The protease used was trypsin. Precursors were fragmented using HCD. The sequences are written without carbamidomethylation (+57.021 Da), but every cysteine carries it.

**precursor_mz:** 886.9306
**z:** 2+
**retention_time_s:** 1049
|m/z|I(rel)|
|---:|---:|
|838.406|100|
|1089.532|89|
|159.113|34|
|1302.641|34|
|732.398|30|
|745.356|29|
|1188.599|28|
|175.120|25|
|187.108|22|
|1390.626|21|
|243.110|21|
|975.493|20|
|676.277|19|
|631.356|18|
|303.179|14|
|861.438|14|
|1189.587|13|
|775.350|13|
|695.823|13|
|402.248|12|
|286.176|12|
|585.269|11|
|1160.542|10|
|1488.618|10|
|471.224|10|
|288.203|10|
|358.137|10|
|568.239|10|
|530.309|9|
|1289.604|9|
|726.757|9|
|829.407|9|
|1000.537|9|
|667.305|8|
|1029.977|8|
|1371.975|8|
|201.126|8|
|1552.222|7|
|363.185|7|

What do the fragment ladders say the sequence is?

For precursor m/z 886.9306 and charge 2+: neutral mass 1771.847 Da.

The y-ion series, read from the C-terminus, with a start of 19.018 (water plus a proton):
y1 175.120: +156.102 = R
y2 288.203: +113.083 = L/I
y3 402.248: +114.045 = N
y4 530.309: +128.061 = Q
y5 631.356: +101.047 = T
y6 732.398: +101.042 = T
y7 861.438: +129.040 = E
y8 975.493: +114.055 = N
y9 1089.532: +114.039 = N
y10 1188.599: +99.067 = V
y11 1302.641: +114.042 = N
What remains between the final y ion and the whole peptide (MH+)? 470.21 = a gap, not read here

b ladder, starting at 1.007 for a proton, read from the N-terminus:
b? 471.224: +470.217 = a gap, not read here
b? 585.269: +114.045 = N

Sequence with mass gaps: {470.217}NVNNETTQNLR. L stands for leucine or isoleucine, which have the same mass.

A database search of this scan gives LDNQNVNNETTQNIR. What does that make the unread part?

- LDNQ: calculated 470.213, observed 470.217
Total: 1771.845 Da calculated, 1771.847 Da from the precursor.

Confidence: almost certain
Peaks accounted for:
175.120 → y1
201.126 → a2
243.110 → internal NQ
288.203 → y2
358.137 → internal DNQ
402.248 → y3
471.224 → b4
530.309 → y4
568.239 → b5-NH3
585.269 → b5
631.356 → y5
667.305 → b6-NH3
732.398 → y6
861.438 → y7
975.493 → y8
1089.532 → y9
1188.599 → y10
1302.641 → y11